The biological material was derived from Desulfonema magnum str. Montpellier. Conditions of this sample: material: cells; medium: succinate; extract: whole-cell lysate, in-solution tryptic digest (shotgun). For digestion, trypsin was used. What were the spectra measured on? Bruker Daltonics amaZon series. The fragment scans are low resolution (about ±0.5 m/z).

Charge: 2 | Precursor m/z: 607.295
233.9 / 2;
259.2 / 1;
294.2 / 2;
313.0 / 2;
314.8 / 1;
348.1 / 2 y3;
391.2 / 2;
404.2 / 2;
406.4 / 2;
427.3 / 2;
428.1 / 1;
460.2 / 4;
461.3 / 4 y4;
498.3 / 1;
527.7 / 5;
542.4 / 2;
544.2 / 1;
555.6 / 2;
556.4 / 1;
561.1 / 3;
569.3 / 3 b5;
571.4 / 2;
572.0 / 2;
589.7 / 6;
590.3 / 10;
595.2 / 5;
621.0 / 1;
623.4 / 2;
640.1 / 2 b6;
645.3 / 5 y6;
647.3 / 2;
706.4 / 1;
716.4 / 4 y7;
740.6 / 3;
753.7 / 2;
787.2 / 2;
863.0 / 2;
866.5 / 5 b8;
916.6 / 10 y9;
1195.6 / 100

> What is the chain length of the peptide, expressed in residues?
Number of residues: 11.

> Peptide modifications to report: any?
Yes, list carbamidomethylation on C1.

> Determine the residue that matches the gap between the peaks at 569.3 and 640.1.
Taking the difference yields 70.8, in agreement with alanine (A), residue mass 71.0.

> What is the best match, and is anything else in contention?
C(+57.02)HEAAALINSK, 0.99

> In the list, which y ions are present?
y3, y4, y6, y7 and y9.